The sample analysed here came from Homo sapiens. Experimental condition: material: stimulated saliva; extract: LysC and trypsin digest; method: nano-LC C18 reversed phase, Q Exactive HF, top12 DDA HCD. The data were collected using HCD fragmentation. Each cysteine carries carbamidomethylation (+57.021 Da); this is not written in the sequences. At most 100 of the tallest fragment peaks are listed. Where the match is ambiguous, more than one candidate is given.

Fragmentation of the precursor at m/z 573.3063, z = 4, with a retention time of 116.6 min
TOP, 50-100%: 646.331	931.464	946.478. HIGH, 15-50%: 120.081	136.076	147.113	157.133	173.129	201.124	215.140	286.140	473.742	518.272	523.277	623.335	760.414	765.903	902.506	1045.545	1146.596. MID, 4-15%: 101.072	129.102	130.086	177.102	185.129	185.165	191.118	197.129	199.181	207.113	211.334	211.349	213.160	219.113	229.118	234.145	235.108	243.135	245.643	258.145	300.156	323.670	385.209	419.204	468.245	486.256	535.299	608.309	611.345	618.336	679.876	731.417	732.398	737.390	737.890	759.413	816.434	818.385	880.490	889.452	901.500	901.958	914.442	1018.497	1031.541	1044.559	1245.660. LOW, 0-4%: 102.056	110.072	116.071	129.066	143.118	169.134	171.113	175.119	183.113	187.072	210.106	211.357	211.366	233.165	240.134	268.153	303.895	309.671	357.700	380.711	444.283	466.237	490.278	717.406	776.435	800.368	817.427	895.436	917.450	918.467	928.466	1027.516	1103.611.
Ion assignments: 147.113 is y1, 234.145 is y2, 444.283 is y4, 760.414 is y6, 380.711 is y6^2+, 889.452 is y7, 946.478 is y8, 473.742 is y8^2+, 1045.545 is y9, 523.277 is y9^2+, 1146.596 is y10, 1245.660 is y11, 623.335 is y11^2+, 679.876 is y12^2+, 737.390 is y13^2+, 765.903 is y14^2+, 419.204 is b3, 210.106 is b3^2+, 518.272 is b4, 646.331 is b5, 323.670 is b5^2+, 759.413 is b6, 816.434 is b7, 931.464 is b8, 466.237 is b8^2+, 129.102 is y1-H2O, 130.086 is y1-NH3, 928.466 is y8-H2O, 914.442 is b8-NH3, 1027.516 is b9-NH3, 490.278 is a4, 618.336 is a5, 731.417 is a6, 143.118 is internal IG-CO, 171.113 is internal IG, 173.129 is internal VT-CO, 183.113 is internal VT-H2O, 185.165 is internal IV-CO, 187.072 is internal GE, 201.124 is internal VT, 213.160 is internal IV, 229.118 is internal DI, 240.134 is internal TVG-H2O, 258.145 is internal TVG, 286.140 is internal IGD, 385.209 is internal GDIV, 101.072 is Q immonium, 102.056 is E immonium, 120.081 is F immonium, 737.890 is y13^2+ isotope
Candidate: FRDVQIGDIVTVGECRPLSK as its M+1 isotope
Estimated confidence: 90%
Molecular formula: C99H165N29O31S | Monoisotopic mass: 2288.1947 Da | Protein match: Small ribosomal subunit protein uS17 (RPS11, P62280) | Measured neutral mass: 2289.196 Da (M+1 peak)